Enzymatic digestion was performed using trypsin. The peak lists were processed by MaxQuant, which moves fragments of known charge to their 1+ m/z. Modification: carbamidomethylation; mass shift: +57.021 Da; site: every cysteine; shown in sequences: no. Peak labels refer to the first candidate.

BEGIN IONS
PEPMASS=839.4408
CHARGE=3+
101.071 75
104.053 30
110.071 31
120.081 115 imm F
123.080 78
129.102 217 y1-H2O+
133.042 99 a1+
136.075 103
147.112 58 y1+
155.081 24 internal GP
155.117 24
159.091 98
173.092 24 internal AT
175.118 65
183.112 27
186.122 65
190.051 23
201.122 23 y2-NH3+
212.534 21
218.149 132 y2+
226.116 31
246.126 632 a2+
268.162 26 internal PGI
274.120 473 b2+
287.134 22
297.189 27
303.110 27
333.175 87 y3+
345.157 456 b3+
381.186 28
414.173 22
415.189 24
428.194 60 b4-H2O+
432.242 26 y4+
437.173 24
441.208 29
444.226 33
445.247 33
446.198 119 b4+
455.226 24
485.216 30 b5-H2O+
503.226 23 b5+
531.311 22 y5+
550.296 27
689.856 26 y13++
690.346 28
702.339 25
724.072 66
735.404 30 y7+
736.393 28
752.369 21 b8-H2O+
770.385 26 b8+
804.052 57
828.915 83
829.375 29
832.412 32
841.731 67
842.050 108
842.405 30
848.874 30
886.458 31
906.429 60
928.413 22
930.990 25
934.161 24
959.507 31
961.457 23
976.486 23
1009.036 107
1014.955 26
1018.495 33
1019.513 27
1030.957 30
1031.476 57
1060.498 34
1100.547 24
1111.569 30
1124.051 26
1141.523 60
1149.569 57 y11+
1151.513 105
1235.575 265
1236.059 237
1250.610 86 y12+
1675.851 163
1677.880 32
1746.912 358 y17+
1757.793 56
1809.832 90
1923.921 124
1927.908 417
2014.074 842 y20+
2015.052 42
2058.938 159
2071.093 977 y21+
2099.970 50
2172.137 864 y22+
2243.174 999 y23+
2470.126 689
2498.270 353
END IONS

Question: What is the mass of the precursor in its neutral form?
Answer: With 1.00728 as the proton mass, (m/z − 1.00728) × 3 = 2515.301 Da.

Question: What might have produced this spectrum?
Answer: CLATGPGIAPTVKTGEEVGFVVDAK
Match probability: 99%